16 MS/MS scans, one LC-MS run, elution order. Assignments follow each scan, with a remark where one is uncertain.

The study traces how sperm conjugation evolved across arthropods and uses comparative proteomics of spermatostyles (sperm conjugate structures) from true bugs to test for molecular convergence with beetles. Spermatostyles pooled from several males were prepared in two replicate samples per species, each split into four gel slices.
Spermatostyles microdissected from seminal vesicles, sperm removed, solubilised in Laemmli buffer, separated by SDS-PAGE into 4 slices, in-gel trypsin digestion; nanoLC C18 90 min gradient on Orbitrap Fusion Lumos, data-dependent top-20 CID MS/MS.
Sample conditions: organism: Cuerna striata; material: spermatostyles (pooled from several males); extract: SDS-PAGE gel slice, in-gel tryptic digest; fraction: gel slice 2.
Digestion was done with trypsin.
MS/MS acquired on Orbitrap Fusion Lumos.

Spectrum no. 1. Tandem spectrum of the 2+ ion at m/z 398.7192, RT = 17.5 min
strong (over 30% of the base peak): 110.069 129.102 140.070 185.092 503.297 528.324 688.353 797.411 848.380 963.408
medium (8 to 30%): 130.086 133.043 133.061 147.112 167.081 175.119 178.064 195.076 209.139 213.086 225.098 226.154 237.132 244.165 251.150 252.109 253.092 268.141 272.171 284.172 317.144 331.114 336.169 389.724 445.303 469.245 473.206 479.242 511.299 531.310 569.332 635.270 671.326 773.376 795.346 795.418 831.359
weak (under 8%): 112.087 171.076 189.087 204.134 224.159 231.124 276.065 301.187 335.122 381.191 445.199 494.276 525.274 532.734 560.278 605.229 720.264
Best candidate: TAVHSPGK
ID confidence: 90%
Theoretical neutral mass: 795.4239 Da
Explained intensity: 15%
From protein: Peptidase M13 C-terminal domain-containing protein (g.37977, A0A1B6GI36)
Interpreted peaks:
y1-H2O	129.102
H immonium	110.069
a3	244.165
y1	147.112
y1-NH3	130.086
y3	301.187
y5	525.274
y2	204.134

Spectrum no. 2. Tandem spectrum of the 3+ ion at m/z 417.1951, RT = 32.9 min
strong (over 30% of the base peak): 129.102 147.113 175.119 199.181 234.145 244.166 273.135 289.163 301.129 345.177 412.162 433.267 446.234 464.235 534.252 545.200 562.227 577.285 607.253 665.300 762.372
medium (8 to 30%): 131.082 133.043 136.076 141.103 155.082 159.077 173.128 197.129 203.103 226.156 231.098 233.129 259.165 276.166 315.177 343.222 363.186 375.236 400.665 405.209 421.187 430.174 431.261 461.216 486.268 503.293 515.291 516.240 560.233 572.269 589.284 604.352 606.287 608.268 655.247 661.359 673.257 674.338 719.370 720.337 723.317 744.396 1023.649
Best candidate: HYEDQLTESK
ID confidence: 99%
Theoretical neutral mass: 1248.5622 Da
Explained intensity: 36%
From protein: Cytosol aminopeptidase domain-containing protein (g.27273, A0A1B6GLC1)
Interpreted peaks:
y2	234.145
b2	301.129
y1-H2O	129.102
y4	464.235
a2	273.135
b4	545.200
y1	147.113
y5^2	289.163
b3-H2O	412.162
y3-H2O	345.177
b5	673.257
Y immonium	136.076
b3	430.174
y3	363.186
b5-H2O	655.247

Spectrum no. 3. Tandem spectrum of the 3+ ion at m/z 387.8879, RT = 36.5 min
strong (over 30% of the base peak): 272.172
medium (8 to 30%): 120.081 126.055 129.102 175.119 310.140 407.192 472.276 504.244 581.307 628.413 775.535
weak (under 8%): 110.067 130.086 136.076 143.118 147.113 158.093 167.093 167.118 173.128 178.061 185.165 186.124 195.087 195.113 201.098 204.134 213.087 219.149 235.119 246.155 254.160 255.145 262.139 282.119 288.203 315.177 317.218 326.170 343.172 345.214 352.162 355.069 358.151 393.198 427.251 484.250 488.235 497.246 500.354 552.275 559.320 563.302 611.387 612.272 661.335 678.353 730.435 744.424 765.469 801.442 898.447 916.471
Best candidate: QGNPHQIVLR
ID confidence: 90%
Theoretical neutral mass: 1160.6414 Da
Explained intensity: 13%
Interpreted peaks:
y1	175.119
y5	628.413
y6	765.469
y4	500.354
y2	288.203
y5-NH3	611.387
a2	158.093
b3-H2O	282.119

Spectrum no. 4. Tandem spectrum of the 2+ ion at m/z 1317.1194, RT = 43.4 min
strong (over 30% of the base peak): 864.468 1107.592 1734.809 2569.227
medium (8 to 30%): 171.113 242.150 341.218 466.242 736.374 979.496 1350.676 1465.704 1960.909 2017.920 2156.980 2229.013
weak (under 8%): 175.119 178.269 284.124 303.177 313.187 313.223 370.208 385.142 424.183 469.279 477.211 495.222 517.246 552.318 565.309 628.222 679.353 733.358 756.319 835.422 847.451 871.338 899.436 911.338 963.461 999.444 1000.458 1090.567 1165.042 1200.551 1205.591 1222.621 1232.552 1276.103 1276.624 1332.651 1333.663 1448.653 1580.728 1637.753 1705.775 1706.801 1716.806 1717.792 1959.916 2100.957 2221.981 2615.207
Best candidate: AVAVAGM(ox)GPEPGDDQDKDKGNVYQR
ID confidence: 99%
Theoretical neutral mass: 2632.2187 Da
Explained intensity: 75%
From protein: Cytosol aminopeptidase domain-containing protein (g.27273, A0A1B6GLC1)
Interpreted peaks:
y15	1734.809
y7	864.468
y9	1107.592
y11	1350.676
b3	242.150
y12	1465.704
y6	736.374
y18	2017.920
y17	1960.909
y8	979.496
y3	466.242
b2	171.113
y21-CH4SO	2229.013
b4	341.218
y15-NH3	1717.792
y10	1222.621
y19-CH4SO	2100.957
y20	2221.981
y1	175.119
y4	565.309
internal PGDDQD	628.222
y13	1580.728
a4	313.223
y18-H2O^2	1000.458
y2	303.177
b6	469.279
internal GPE	284.124
y5	679.353
y15-H2O	1716.806
y12^2	733.358
y14	1637.753
b7-CH4SO	552.318
b18-CH4SO	1705.775
b10	899.436
y10-NH3	1205.591
y9-NH3	1090.567

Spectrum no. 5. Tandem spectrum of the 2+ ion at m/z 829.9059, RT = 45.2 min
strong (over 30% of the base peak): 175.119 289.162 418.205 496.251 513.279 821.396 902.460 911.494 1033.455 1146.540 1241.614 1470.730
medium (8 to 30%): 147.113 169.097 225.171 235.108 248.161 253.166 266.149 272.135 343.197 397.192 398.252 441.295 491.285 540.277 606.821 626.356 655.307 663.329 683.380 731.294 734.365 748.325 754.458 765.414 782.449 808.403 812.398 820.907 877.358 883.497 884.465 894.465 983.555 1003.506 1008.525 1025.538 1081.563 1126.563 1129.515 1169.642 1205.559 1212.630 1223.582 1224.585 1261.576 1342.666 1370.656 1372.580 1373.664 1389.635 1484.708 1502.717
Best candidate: RLQDIGVENTDENR
ID confidence: 99%
Theoretical neutral mass: 1657.8020 Da
Explained intensity: 68%
Interpreted peaks:
precursor-NH3^2	821.396
b4	513.279
b11	1241.614
y10	1146.540
y3	418.205
b4-NH3	496.251
y2	289.162
b8	911.494
y9	1033.455
y1	175.119
a7	754.458
b13	1484.708
y13	1502.717
b12	1370.656
b11-NH3	1224.585
b7	782.449
y6	748.325
y2-NH3	272.135
b5	626.356
y11	1261.576
b6	683.380
b8-NH3	894.465
precursor-H2O^2	820.907
a8	883.497
b9	1025.538
y7	877.358
y10-NH3	1129.515
a12	1342.666
y12	1389.635
b3	398.252
b2-NH3	253.166
y6-NH3	731.294

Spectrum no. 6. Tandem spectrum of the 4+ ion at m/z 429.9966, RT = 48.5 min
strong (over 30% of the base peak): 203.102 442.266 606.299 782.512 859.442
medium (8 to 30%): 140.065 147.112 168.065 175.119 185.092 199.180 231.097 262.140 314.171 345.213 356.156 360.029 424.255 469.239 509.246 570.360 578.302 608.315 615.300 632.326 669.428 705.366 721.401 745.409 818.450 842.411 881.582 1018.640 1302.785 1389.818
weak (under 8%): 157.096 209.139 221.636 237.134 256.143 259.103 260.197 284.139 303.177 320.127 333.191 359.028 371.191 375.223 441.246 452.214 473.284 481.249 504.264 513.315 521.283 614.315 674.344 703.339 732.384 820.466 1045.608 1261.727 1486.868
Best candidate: TEPSGNIHVIVKPPTK
ID confidence: 99%
Theoretical neutral mass: 1715.9570 Da
Explained intensity: 46%
Interpreted peaks:
y4	442.266
internal PSGNIH	606.299
a2	203.102
y7	782.512
y13	1389.818
y9	1018.640
b2	231.097
y8	881.582
y3	345.213
internal PSGNI	469.239
y1	147.112
y5	570.360
internal PSGN	356.156
y6	669.428
y4-H2O	424.255
y12	1302.785
internal SGN	259.103
y14	1486.868
y4^2	221.636

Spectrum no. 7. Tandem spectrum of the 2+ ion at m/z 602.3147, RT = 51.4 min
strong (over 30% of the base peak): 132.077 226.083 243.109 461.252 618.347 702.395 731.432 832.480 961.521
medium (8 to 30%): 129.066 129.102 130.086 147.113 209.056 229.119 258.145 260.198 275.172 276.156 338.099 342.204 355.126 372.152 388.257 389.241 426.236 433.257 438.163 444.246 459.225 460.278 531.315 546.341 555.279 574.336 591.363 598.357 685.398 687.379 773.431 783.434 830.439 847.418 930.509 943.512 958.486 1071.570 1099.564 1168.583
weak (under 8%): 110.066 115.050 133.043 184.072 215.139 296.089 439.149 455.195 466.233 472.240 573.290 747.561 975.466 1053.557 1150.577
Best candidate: NQETISAALEK
ID confidence: 99%
Theoretical neutral mass: 1202.6143 Da
Explained intensity: 51%
Interpreted peaks:
y6	618.347
y9	961.521
y8	832.480
y7	731.432
b2	243.109
b2-NH3	226.083
y1	147.113
y5	531.315
y3	389.241
y4	460.278
y10-H2O	1071.570
y2	276.156
y9-H2O	943.512
y2-H2O	258.145
y1-H2O	129.102
b3	372.152
b3-NH3	355.126
y1-NH3	130.086
internal QETI	472.240
internal TI	215.139

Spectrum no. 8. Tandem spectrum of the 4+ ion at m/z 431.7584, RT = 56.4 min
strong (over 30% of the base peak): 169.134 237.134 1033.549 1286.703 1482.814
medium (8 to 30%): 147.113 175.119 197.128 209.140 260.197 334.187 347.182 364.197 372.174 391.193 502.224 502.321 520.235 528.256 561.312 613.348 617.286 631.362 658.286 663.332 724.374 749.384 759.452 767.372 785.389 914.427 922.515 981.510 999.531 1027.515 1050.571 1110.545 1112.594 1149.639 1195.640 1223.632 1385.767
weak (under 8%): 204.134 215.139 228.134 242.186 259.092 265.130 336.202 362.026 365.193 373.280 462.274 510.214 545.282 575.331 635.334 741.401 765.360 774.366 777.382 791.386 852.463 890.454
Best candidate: LKPVHVQYKEELLK
ID confidence: 99%
Theoretical neutral mass: 1723.0032 Da
Explained intensity: 64%
Interpreted peaks:
y10	1286.703
y12	1482.814
internal PV-CO	169.134
internal VH	237.134
y8-NH3	1033.549
y8	1050.571
y1	147.113
y9	1149.639
y5	631.362
y7	922.515
internal PVH	334.187
internal VQY	391.193
y11	1385.767
internal VH-CO	209.140
internal PV	197.128
y2	260.197
internal PVHVQ	561.312
y6	759.452
internal PVHVQY	724.374
y5-H2O	613.348
internal EEL	372.174
y4	502.321
internal HVQY	528.256
y9^2	575.331
y3	373.280
y10-NH3^2	635.334
internal VHV	336.202
b2	242.186
internal EE	259.092
internal VQ	228.134
internal HVQ	365.193

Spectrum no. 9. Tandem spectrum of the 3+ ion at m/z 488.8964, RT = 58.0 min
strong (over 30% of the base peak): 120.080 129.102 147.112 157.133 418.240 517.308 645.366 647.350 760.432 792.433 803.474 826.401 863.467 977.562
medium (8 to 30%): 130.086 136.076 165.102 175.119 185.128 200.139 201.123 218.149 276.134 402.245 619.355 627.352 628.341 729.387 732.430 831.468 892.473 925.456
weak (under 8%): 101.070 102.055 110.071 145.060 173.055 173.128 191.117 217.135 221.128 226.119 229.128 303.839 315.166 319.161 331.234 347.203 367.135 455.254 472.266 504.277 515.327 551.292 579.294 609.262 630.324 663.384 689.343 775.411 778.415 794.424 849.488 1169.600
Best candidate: DGGYFVHNDLEAK
ID confidence: 99%
Theoretical neutral mass: 1463.6681 Da
Explained intensity: 21%
From protein: Glucosidase II subunit alpha (g.32594, A0A1B6GNL0)
Interpreted peaks:
F immonium	120.080
y1-H2O	129.102
y1	147.112
y7	826.401
y2	218.149
y1-NH3	130.086
Y immonium	136.076
y2-H2O	200.139
y2-NH3	201.123
H immonium	110.071
y6	689.343
b2	173.055
E immonium	102.055
a2	145.060
Likely co-fragmented peptide: IAFQVATAR/2 at m/z 488.78, with y1 175.119, b2 185.128, y3 347.203, y4 418.240, y5 517.308, y6 645.366, y7 792.433, y8 863.467

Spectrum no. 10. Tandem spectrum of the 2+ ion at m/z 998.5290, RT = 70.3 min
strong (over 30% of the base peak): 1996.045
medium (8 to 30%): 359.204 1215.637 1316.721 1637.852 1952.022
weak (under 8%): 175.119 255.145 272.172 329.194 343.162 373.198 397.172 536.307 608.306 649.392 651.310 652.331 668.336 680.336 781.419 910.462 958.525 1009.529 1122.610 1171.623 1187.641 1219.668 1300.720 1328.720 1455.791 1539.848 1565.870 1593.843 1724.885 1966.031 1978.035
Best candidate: YSGKFVVEVDTPGSKLNR
ID confidence: 60%
Alternative assignments: NLRDFVETHRTVQQPR - 15%
Interpreted peaks (first sequence):
precursor	1996.045
y11	1215.637
b7	781.419
y1	175.119
b9	1009.529
b8	910.462

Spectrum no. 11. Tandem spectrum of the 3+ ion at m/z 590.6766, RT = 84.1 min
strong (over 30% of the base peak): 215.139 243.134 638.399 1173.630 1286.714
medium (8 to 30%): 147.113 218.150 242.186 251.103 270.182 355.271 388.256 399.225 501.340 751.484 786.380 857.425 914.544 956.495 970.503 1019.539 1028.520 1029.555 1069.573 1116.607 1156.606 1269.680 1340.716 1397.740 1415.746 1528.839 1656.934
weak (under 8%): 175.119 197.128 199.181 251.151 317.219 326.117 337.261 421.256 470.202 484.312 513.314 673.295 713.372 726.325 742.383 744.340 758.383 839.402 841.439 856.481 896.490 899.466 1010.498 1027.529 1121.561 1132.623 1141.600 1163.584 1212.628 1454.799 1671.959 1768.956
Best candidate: LKLEIGSDYLHLAVAK
ID confidence: 99%
Theoretical neutral mass: 1769.0087 Da
Explained intensity: 68%
From protein: Thioredoxin domain-containing protein (g.19013, A0A1B6F5V9)
Interpreted peaks:
y11	1173.630
y12	1286.714
y6	638.399
internal LE	243.134
internal LE-CO	215.139
b11	1269.680
y10	1116.607
y13-H2O	1397.740
b2	242.186
y15	1656.934
y5	501.340
y7	751.484
y2	218.150
y4	388.256
y8	914.544
y1	147.113
y14	1528.839
y11-NH3	1156.606
b3	355.271
b9	1019.539
y13	1415.746
y3	317.219
internal HLAV	421.256
internal LH	251.151
b8	856.481
b10	1132.623
b4	484.312
b3-H2O	337.261

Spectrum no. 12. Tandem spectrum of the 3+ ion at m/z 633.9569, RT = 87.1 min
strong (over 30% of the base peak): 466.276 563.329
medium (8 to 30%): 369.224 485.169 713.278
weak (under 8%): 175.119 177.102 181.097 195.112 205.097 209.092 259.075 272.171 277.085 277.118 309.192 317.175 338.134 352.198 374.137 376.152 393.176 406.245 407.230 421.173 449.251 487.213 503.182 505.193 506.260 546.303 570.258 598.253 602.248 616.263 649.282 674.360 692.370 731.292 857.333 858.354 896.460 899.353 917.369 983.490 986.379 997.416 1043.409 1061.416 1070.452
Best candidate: EPEM(ox)IDWSGFEPPPPR
ID confidence: 99%
Theoretical neutral mass: 1898.8509 Da
Explained intensity: 89%
From protein: Uncharacterized protein (g.33582, A0A1B6FRK8)
Interpreted peaks:
y5	563.329
y4	466.276
y3	369.224
b4-H2O	485.169
b6-H2O	713.278
b5-H2O	598.253
y6	692.370
b9	1061.416
internal PEM(ox)ID	602.248
b3-H2O	338.134
internal PEM(ox)	374.137
y6-H2O	674.360
y3-NH3	352.198
internal GF-CO	177.102
y4-NH3	449.251
y5-NH3	546.303
b2-H2O	209.092
b6	731.292
b9-H2O	1043.409
y8	896.460
y1	175.119
internal EM(ox)	277.085
b7-H2O	899.353
y2	272.171
internal FE	277.118
b7	917.369
internal M(ox)ID	376.152
b5	616.263
internal EM(ox)ID	505.193
internal PP	195.112
internal SGFE	421.173
internal GF	205.097
b4	503.182
internal EM(ox)-H2O	259.075
y9	983.490

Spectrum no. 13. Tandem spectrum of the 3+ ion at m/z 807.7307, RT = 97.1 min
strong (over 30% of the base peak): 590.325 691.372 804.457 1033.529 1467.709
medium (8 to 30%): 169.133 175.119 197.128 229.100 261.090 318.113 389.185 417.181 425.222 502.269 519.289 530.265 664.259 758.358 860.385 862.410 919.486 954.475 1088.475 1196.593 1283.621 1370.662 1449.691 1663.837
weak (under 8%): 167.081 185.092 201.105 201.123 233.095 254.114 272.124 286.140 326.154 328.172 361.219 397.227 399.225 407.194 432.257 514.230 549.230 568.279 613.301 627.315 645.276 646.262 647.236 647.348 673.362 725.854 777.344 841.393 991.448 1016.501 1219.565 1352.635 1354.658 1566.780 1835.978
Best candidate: MEGVIPMPVPSSYNDITASASVR
ID confidence: 99%
Theoretical neutral mass: 2420.1716 Da
Explained intensity: 89%
From protein: Beta-glucuronidase (g.39279, A0A1B6FKQ2)
Interpreted peaks:
y14	1467.709
y7	691.372
y8	804.457
y10	1033.529
y6	590.325
a4	389.185
b4	417.181
y9	919.486
b3	318.113
internal PSSYND	664.259
y5	519.289
y13	1370.662
y12	1283.621
internal PMPV	425.222
internal PM	229.100
b2	261.090
b7	758.358
y11	1196.593
y14-H2O	1449.691
y16	1663.837
internal PV-CO	169.133
y1	175.119
b9	954.475
b5	530.265
y5-NH3	502.269
internal PV	197.128
internal PMP	326.154
internal EGV	286.140
internal PM-CO	201.105
y4	432.257
internal PSS-H2O	254.114
y10-NH3	1016.501
y3	361.219
a2	233.095
internal PSSYN	549.230
internal EGVI	399.225
internal PSS	272.124
internal PS	185.092
internal MPV	328.172
b6	627.315
y13-H2O	1352.635
internal PS-H2O	167.081
y7-H2O	673.362
y15	1566.780
y14-NH3^2	725.854

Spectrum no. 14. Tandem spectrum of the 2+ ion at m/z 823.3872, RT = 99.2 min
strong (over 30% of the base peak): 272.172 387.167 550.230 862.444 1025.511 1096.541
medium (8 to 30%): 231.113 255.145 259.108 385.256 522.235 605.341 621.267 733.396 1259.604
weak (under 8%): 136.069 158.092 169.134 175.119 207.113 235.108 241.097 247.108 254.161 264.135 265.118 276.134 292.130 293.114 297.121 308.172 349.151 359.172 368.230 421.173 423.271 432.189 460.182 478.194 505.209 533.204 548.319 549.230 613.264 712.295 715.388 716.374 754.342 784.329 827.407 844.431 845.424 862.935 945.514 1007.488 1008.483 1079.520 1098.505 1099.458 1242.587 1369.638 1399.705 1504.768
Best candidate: (pyro)-QFQYAYEQGYLPR
ID confidence: 99%
Theoretical neutral mass: 1644.7573 Da
Explained intensity: 92%
From protein: Hemocyanin/hexamerin middle domain-containing protein (g.21749, A0A1B6FNL6)
Interpreted peaks:
b3	387.167
y8	1025.511
y9	1096.541
y7	862.444
b4	550.230
y2	272.172
y6	733.396
y10	1259.604
y5	605.341
y3	385.256
b5	621.267
b2	259.108
a2	231.113
y2-NH3	255.145
a4	522.235
y1	175.119
internal FQ	276.134
y6-NH3	716.374
a3	359.172
y4	548.319
y3-NH3	368.230
internal YEQG	478.194
y7-H2O	844.431
internal QGY	349.151
y8-NH3	1008.483
internal YA	235.108
internal YA-CO	207.113
internal YE	293.114
b6	784.329
b4-NH3	533.204
internal YEQ	421.173
internal QY-CO	264.135
y9-NH3	1079.520
y10-NH3	1242.587
internal YE-CO	265.118
internal QY	292.130
y2-H2O	254.161
b2-H2O	241.097
y1-NH3	158.092
y8-H2O	1007.488

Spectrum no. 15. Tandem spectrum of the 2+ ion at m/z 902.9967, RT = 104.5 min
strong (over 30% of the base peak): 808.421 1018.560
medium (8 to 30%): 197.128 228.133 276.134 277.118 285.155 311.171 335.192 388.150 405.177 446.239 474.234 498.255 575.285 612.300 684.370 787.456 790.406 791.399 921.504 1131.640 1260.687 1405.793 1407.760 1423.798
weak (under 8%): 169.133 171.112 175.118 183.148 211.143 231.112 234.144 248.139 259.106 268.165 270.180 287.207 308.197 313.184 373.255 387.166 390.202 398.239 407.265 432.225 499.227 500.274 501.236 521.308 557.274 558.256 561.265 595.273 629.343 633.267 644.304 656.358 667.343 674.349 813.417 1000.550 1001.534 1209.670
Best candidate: LGVQFEIPLPVNYTSK
ID confidence: 99%
Theoretical neutral mass: 1803.9771 Da
Explained intensity: 78%
From protein: Presequence protease, mitochondrial (g.27585, A0A1B6GPN1)
Interpreted peaks:
y7	808.421
y9	1018.560
y5	612.300
y10	1131.640
internal PVN	311.171
internal QFE	405.177
internal GVQ	285.155
internal PVNY	474.234
internal PLPVNY	684.370
internal FE	277.118
internal PVNYT	575.285
y3	335.192
y4	498.255
y8	921.504
y12	1407.760
internal PV	197.128
y7-NH3	791.399
internal VQ	228.133
internal QF	276.134
y7-H2O	790.406
y11	1260.687
internal IP	211.143
b3	270.180
y9-NH3	1001.534
b4	398.239
internal IP-CO	183.148
internal QFE-H2O	387.166
internal PLPV	407.265
b6	674.349
internal FEI	390.202
internal PV-CO	169.133
internal FE-H2O	259.106
y2	234.144
internal QF-CO	248.139
internal PLP	308.197
y5-NH3	595.273
internal PLPVN	521.308
internal GVQF	432.225
y9-H2O	1000.550
b2	171.112

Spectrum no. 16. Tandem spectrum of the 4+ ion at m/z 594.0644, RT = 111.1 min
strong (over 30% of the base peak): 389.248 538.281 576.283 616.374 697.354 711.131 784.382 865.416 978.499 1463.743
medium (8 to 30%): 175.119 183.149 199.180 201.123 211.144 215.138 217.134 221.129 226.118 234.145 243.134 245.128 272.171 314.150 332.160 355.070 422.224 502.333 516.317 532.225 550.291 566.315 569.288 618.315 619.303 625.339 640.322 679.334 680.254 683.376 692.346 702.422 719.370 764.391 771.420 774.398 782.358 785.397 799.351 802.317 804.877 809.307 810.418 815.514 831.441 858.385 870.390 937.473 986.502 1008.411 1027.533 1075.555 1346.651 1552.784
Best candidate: VGELTLGDHHYLQFFNILTR
ID confidence: 90%
Theoretical neutral mass: 2372.2277 Da
Explained intensity: 20%
From protein: Piwi domain-containing protein (g.29733, A0A1B6F8K3)
Interpreted peaks:
b13	1463.743
y5	616.374
y3	389.248
y1	175.119
y4	502.333
y15^2	937.473
b8	785.397
y15^3	625.339